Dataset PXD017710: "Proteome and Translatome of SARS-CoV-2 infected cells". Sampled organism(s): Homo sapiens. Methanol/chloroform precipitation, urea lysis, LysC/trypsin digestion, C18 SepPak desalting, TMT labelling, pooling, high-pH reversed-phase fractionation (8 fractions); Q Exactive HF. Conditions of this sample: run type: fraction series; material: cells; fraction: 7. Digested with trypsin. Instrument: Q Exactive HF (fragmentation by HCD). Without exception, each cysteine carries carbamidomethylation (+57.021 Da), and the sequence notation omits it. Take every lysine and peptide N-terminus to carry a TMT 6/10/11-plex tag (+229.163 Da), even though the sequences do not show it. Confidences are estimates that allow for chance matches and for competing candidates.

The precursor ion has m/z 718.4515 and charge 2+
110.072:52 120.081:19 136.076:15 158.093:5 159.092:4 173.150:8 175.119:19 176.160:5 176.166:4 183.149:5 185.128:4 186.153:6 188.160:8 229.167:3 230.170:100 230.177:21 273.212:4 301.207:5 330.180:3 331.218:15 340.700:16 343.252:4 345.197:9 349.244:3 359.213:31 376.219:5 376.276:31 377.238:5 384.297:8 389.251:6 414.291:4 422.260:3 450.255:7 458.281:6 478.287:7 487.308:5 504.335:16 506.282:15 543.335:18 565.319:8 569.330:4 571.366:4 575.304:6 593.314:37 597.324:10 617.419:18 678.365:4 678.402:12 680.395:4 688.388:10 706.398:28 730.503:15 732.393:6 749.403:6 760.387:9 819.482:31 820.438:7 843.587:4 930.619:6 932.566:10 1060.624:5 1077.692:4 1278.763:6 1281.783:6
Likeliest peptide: EFSILLQK
Est. probability: 99%
Molecular formula: C62[13C]8H116N12[15N]2O17
Share of listed intensity explained: 57%
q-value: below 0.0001
From protein: Dystonin (DST, Q03001)
Position in protein: 5292-5299
Taxon: Homo sapiens
Measured neutral mass: 1434.888 Da
Ions assigned:
- F immonium, 120.081
- whole tag, 230.170
- a1, 331.218
- b1, 359.213
- y1, 376.276
- a2, 478.287
- y2-17, 487.308
- y2, 504.335
- b2, 506.282
- a3, 565.319
- b3-18, 575.304
- b3, 593.314
- y3, 617.419
- a4, 678.402
- b4-18, 688.388
- b4, 706.398
- y4, 730.503
- b5, 819.482
- y5, 843.587
- y6, 930.619
- b6, 932.566
- b7, 1060.624
- y7, 1077.692